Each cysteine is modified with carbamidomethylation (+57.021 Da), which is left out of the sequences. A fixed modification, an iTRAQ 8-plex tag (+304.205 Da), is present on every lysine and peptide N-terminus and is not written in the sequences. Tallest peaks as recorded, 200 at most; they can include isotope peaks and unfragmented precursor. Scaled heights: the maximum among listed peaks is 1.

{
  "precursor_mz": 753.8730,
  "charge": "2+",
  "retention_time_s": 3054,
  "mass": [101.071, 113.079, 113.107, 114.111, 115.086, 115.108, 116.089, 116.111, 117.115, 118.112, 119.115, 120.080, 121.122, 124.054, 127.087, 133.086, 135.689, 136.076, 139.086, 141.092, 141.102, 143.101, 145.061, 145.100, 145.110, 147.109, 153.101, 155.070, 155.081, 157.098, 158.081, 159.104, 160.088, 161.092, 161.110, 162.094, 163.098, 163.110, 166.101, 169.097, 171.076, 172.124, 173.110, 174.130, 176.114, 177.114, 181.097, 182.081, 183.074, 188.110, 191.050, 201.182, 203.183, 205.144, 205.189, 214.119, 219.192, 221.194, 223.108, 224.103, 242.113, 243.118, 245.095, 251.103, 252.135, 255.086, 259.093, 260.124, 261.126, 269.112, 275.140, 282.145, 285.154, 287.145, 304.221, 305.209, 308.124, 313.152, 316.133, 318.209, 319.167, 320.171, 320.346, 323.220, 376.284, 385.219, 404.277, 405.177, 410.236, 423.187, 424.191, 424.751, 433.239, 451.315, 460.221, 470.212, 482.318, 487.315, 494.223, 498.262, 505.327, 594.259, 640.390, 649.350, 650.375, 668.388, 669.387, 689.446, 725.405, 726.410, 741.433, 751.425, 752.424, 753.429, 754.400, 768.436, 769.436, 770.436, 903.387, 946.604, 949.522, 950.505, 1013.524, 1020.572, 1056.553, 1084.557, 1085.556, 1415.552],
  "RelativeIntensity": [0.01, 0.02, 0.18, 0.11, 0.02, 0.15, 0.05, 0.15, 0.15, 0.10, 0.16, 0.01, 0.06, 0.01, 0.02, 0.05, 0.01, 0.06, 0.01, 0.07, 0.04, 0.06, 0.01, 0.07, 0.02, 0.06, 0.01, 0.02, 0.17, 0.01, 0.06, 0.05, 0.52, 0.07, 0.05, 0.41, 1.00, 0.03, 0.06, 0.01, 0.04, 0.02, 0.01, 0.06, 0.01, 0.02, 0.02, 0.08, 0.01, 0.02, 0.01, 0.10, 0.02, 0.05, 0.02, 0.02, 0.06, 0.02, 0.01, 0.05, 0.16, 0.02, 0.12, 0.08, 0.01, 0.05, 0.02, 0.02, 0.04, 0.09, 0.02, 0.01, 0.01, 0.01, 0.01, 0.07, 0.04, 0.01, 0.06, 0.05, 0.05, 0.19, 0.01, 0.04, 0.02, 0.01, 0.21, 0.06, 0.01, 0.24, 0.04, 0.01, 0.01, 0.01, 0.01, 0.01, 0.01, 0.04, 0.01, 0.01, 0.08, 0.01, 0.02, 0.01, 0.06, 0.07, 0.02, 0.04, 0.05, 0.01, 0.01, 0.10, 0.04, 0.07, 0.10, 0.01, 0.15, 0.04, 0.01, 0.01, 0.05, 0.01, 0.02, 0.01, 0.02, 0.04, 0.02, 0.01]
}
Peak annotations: 182.08 y1 +Y, 269.11 y2 +S, 423.19 y4 +PG, 494.22 y5 +A, 404.28 b1 +V, 505.33 b2 +T, 668.39 b3 +Y, 769.44 b4 +T, 1013.52 b6 +PM(+15.99), 1084.56 b7 +A, 251.10 y2-H2O, 308.12 y3-H2O, 405.18 y4-H2O, 487.32 b2-H2O, 650.38 b3-H2O, 751.43 b4-H2O, 949.52 b6-CH4SO, 376.28 a1, 640.39 a3, 224.10 int PGS-H2O, 242.11 int PGS, 313.15 int APGS, 316.13 int PM(+15.99)A, 136.08 Imm-Y, 305.21 whole tag, 113.11 reporter ion, 114.11 reporter ion, 115.11 reporter ion, 116.11 reporter ion, 117.12 reporter ion, 118.11 reporter ion, 119.12 reporter ion, 121.12 reporter ion, 243.12 int PGS isotope, 424.19 y4 isotope, 669.39 b3 isotope, 752.42 b4-H2O isotope, 770.44 b4 isotope, 1085.56 b7 isotope
Best hit: VTYTPM(+15.99)APGSY
ID confidence: 80%
Other contenders: VTYTP(+15.99)MAPGSY, probability 20%
Too few site-determining ions to place the modification firmly.
Protein: Filamin-A (FLNA, P21333); Taxon: Homo sapiens; Observed mass: 1505.731 Da

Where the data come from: Sample species: Homo sapiens. Experimental condition: material: uterosacral ligament connective tissue. The protease used was trypsin. What were the spectra measured on? Q Exactive.